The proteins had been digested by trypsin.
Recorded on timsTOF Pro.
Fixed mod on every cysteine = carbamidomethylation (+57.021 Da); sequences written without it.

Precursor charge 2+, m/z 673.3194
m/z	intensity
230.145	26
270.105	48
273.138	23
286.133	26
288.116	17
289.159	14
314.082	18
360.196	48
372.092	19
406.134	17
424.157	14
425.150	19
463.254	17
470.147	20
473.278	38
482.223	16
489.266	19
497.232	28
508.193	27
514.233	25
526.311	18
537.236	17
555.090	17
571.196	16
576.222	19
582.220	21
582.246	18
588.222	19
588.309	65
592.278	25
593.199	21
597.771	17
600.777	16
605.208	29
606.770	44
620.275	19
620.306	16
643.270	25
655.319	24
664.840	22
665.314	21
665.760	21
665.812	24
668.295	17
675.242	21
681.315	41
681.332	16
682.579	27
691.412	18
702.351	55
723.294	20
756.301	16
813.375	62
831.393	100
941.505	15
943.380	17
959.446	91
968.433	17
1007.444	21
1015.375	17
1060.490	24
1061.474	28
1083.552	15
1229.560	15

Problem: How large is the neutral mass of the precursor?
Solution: With 1.00728 as the proton mass, (m/z − 1.00728) × 2 = 1344.624 Da.

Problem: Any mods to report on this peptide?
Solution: None to report.

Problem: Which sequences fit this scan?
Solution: VDATQENDIANR
Probability: 99%

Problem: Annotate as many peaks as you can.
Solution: y7 831.393, y8 959.446, y5 588.309, y7-H2O 813.375, y6 702.351, y3 360.196, internal DAT-H2O 270.105, y4 473.278, b5-H2O 497.232, b3 286.133, y9 1060.490, internal DAT 288.116, b9-H2O 968.433, y2 289.159

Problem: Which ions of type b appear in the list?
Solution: b3.